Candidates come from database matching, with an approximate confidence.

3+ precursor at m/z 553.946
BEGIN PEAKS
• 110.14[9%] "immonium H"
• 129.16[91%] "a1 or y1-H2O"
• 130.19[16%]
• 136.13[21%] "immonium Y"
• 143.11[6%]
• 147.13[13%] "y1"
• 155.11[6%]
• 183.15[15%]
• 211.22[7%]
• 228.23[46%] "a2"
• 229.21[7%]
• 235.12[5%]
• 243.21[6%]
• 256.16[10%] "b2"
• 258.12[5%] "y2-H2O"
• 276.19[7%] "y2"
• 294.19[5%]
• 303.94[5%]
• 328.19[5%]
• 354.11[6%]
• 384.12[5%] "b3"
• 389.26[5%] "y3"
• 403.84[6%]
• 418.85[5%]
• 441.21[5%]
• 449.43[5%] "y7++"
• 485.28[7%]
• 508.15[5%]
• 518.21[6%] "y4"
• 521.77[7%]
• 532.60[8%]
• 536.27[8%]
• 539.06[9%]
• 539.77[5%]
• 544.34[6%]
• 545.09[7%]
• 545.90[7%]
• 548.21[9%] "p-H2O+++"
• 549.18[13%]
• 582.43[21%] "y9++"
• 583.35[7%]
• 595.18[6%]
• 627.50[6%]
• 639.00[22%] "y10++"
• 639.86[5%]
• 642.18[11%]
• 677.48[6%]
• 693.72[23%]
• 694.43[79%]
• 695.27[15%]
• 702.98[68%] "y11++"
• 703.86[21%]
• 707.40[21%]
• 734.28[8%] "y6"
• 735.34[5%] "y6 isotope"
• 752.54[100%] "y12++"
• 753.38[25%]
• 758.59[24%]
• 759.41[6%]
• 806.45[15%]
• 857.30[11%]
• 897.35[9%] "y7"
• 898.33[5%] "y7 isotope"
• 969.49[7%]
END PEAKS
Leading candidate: [Carbamidomethyl]-VVQLHEYSEELEK
Estimated probability: 85%
Chemical formula: C73H114N18O26; Monoisotopic mass: 1658.8152 Da; Bond coverage: 10 of 12; Protein: Structural maintenance of chromosomes protein 1A (Smc1a, Q9CU62); Species: Mus musculus

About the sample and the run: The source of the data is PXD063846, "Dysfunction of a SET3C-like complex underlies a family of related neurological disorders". The sample analysed here came from Mus musculus. Recorded for this sample: material: cells; treatment: bait: wild-type EGFP-ANKRD11. The proteins were cleaved with trypsin. For these spectra the fragmentation method was HCD. The fragment scans are low resolution (about ±0.5 m/z).